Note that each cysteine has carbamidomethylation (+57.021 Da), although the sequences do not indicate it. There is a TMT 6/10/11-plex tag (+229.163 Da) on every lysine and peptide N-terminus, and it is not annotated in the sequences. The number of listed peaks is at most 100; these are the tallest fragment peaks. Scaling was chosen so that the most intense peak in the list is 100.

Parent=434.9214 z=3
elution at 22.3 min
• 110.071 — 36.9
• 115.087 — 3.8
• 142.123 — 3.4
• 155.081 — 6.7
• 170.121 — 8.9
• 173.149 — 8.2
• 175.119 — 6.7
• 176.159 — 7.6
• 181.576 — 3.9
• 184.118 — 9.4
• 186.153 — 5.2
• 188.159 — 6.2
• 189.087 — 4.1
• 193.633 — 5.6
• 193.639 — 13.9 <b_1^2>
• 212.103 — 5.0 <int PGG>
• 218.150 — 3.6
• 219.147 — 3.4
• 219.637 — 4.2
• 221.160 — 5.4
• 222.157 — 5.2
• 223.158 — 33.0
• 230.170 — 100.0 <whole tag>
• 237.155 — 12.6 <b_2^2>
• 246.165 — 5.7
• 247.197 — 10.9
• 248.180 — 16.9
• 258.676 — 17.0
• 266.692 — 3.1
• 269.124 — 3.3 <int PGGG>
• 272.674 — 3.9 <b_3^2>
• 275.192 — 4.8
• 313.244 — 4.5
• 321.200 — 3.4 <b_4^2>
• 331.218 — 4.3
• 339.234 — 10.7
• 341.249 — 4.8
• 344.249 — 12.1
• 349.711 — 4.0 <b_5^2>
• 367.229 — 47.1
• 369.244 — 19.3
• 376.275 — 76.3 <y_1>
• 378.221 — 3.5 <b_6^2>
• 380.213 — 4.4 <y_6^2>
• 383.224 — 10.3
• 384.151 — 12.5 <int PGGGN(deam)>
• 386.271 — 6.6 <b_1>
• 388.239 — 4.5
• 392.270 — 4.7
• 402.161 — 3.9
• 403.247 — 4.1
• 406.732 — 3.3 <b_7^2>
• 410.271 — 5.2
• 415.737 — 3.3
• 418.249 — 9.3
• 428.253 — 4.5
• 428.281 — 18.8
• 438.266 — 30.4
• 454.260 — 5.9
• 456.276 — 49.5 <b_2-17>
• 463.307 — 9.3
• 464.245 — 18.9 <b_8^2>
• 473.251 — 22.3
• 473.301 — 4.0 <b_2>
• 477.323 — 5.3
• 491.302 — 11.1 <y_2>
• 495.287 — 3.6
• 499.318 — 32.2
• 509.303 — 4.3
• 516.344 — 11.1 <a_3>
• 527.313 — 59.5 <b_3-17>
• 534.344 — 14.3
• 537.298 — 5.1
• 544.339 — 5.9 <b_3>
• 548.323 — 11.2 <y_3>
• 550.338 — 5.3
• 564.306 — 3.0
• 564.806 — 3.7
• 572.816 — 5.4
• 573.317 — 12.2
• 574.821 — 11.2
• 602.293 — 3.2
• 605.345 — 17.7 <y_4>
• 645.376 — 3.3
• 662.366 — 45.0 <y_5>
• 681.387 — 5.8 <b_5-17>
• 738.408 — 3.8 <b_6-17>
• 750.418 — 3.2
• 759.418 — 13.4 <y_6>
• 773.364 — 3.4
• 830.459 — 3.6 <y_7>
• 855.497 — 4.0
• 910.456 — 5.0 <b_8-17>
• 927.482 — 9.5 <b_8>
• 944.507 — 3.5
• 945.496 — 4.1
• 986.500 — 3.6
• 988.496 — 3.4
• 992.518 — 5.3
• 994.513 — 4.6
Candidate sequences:
#1 RSAPGGGN(deam)K (very strong, 99%)
Elemental formula: C49[13C]8H97N15[15N]2O17; Monoisotopic mass: 1301.7457 Da; Precursor error: -2.6 ppm; Explained intensity: 46%; Cleavages seen: 8 of 8; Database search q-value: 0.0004; From protein: Nucleophosmin (Npm1, Q61937); Position in protein: 142-150; Species: Mus musculus; Stretches of unproven order: none

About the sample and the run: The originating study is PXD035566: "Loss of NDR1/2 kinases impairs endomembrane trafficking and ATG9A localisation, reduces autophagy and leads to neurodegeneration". Source species: Mus musculus. Sample details: strain: C57BL/6J background; material: hippocampus; time: postnatal day 20; extract: total proteome (phospho-enrichment flow-through), high-pH reversed-phase fraction; tmt mix: 5 control and 5 Ndr1/2 double knockout hippocampi; fraction: high-pH fraction 4. Protein digestion was performed with trypsin. Instrument = Orbitrap Eclipse; fragmentation = HCD.